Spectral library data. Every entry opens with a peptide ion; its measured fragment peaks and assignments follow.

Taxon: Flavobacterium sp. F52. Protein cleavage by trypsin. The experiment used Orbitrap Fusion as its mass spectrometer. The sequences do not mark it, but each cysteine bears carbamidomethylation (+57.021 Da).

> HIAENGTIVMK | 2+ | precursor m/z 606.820
[
223.157/25 a2
251.148/11 b2
258.146/17
276.157/16
278.154/22 y2
322.183/10 b3
377.225/9 y3
409.709/17 b8-H2O++
455.720/9
456.235/9
457.213/15
461.704/11
467.210/10
476.702/13
485.220/42
488.709/15
501.220/26
514.771/10
517.261/9
520.814/9
526.238/11
532.287/15
534.239/9
537.780/15
541.239/10
541.753/15
550.239/19
552.262/9
554.296/16
557.768/22
566.199/9
568.273/12
586.284/10
597.308/11
597.783/15
597.800/15
598.284/25
598.301/27 p-NH3++
599.281/39
599.314/28
608.810/13
685.354/10
695.348/31
703.373/11
723.345/48 b7
732.283/15
749.355/18
764.377/10
781.417/9
793.388/13
809.394/40
836.426/26 b8
864.383/13
865.390/14
873.473/9
910.438/16
912.470/9
935.495/23 b9
938.432/19
962.492/100 y9
964.489/12
979.517/20
980.517/24
1067.481/28
]
Confidence in the match: 99%